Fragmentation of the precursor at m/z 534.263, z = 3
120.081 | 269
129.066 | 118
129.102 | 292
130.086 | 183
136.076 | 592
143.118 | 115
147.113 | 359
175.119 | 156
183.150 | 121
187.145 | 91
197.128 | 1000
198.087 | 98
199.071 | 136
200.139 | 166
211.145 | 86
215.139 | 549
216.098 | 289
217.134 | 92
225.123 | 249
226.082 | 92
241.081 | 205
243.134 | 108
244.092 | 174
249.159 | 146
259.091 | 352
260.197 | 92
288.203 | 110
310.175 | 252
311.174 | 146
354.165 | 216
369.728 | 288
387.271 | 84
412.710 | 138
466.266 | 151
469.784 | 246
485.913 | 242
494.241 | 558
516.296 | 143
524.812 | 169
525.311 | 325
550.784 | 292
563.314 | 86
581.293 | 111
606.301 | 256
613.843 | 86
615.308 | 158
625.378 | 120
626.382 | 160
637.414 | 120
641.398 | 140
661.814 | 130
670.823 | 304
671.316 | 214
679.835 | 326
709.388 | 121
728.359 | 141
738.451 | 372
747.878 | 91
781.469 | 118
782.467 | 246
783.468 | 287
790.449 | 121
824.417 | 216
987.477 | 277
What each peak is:
- 147.113: y1
- 310.175: y2
- 466.266: y4
- 581.293: y5
- 709.388: y6
- 824.417: y7
- 412.710: y7^2+
- 987.477: y8
- 494.241: y8^2+
- 550.784: y9^2+
- 615.308: y10^2+
- 679.835: y11^2+
- 243.134: b2
- 129.102: y1-H2O
- 130.086: y1-NH3
- 606.301: y10-H2O^2+
- 670.823: y11-H2O^2+
- 671.316: y11-NH3^2+
- 225.123: b2-H2O
- 354.165: b3-H2O
- 215.139: a2
- 241.081: int EE-H2O
- 259.091: int EE
- 136.076: imm Y
Candidate sequences:
- ELEEIYDKDGVYK (very strong, 99%)
Theoretical neutral mass: 1599.7668 Da | Bond coverage: 10 of 12 | Protein: Uncharacterized protein (PSYICH_LOCUS5071, A0A9P0CP93) | Organism: Psylliodes chrysocephalus

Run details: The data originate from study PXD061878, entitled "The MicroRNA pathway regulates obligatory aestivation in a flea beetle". The sample was obtained from Psylliodes chrysocephalus. The sample: material: whole body, adult females (pool of 4). Cleavage enzyme: trypsin. The spectra come from Q Exactive, and fragmentation was by HCD.